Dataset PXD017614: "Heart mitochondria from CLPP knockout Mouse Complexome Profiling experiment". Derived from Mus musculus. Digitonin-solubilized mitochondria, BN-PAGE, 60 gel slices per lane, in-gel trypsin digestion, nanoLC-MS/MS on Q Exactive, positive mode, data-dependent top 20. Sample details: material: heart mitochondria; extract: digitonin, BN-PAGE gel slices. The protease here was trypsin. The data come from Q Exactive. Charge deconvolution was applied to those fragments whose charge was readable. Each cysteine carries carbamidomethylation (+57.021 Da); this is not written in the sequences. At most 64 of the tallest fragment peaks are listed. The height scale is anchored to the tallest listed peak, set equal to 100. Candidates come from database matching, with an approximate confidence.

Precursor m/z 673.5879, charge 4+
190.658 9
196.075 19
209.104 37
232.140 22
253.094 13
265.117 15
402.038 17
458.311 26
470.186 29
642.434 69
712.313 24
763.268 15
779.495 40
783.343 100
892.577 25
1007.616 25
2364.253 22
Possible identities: {"HAM(ox)NLEAVNTYEGTHDIHALILGR": "good, 90%"}
Theoretical neutral mass: 2690.3235 Da
Share of listed intensity explained: 84%
Backbone bonds with an ion: 10 of 23
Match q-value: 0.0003
Peak annotations: 232.140 [y2+] | 458.311 [y4+] | 642.434 [y6+] | 779.495 [y7+] | 892.577 [y8+] | 1007.616 [y9+] | 209.104 [b2+] | 470.186 [b4+] | 712.313 [b6+] | 783.343 [b7+] | 253.094 [HD internal] | 265.117 [TY internal]